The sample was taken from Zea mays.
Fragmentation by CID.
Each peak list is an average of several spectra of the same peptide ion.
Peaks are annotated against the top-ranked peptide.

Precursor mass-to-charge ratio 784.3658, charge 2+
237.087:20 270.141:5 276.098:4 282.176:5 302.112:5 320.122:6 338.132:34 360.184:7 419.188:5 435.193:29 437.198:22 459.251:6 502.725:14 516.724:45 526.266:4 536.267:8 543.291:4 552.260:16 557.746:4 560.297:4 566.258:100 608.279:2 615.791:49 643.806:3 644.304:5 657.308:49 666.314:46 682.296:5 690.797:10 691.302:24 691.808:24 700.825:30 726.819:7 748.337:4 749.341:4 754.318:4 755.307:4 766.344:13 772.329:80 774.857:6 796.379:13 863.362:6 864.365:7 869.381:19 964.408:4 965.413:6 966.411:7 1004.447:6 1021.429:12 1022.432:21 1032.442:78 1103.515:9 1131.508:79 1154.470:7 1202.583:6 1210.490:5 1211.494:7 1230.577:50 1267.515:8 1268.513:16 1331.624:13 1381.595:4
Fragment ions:
237.087	y2
320.122	y3-18
338.132	y3
360.184	internal-PYV
419.188	y4-18
435.193	b8(2+)
437.198	y4
459.251	internal-PYVV
516.724	b9(2+)
526.266	b5
536.267	y5
557.746	b10-17(2+)
560.297	internal-PYVVT
566.258	b10(2+)
615.791	b11(2+)
657.308	b6
666.314	b12(2+)
700.825	b13-18(2+)
754.318	b7-18
755.307	b7-17
772.329	b7
796.379	y7
869.381	b8
1004.447	a9
1032.442	b9
1103.515	a10
1131.508	b10
1202.583	a11
1230.577	b11
1331.624	b12
Rank 1: RPASNMDPYVVTSM - 99%
Calculated monoisotopic mass: 1566.7170 Da | Matched intensity: 76%